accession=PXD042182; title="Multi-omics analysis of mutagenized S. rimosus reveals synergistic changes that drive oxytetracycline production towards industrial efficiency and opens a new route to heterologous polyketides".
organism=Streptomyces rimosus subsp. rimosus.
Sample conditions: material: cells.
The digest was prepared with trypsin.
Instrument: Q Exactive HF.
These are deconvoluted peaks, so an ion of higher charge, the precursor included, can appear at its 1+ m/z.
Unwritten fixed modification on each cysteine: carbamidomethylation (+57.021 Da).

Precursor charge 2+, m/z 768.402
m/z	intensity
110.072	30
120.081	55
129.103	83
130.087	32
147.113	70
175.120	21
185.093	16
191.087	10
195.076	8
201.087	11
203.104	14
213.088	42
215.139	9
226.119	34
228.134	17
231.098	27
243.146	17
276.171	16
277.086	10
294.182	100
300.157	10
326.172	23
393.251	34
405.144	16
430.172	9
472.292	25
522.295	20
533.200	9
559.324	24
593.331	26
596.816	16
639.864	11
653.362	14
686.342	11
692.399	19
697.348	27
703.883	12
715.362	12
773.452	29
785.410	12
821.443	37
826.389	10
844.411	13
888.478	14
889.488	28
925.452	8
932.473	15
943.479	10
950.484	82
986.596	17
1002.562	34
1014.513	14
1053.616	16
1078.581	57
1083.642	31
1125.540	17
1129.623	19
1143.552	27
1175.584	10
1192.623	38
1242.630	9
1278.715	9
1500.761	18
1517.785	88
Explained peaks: 294.182 [y2], 129.103 [y1-H2O], 950.484 [y8], 147.113 [y1], 1078.581 [y9], 120.081 [imm. F], 213.088 [b2-H2O], 1192.623 [y10], 821.443 [y7], 393.251 [y3], 130.087 [y1-NH3], 697.348 [b6-H2O], 231.098 [b2], 1143.552 [b10], 593.331 [y5], 326.172 [b3-H2O], 522.295 [y4], 692.399 [y6], 1125.540 [b10-H2O], 243.146 [NK internal], 228.134 [LN internal], 596.816 [y10(2+)], 276.171 [y2-H2O], 932.473 [y8-H2O], 1014.513 [b9], 203.104 [a2], 653.362 [y11(2+)], 844.411 [b7], 715.362 [b6], 703.883 [y12(2+)], 686.342 [b12-H2O(2+)], 201.087 [AE internal], 300.157 [EVA internal], 826.389 [b7-H2O], 943.479 [b8], 1242.630 [b11], 215.139 [TL internal]
Proposed sequence: ETLNKEEVAEVFK [firm, 99%]
Chemical formula: C68H110N16O24
Calculated mass: 1534.7879 Da
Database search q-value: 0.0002
From protein: ATP-dependent zinc metalloprotease FtsH (ftsH1, A0ABY3Z1S7)
Position in protein: 599-611
Species: Streptomyces rimosus
Precursor neutral mass: 1534.789 Da
Residues whose order the peaks leave open: none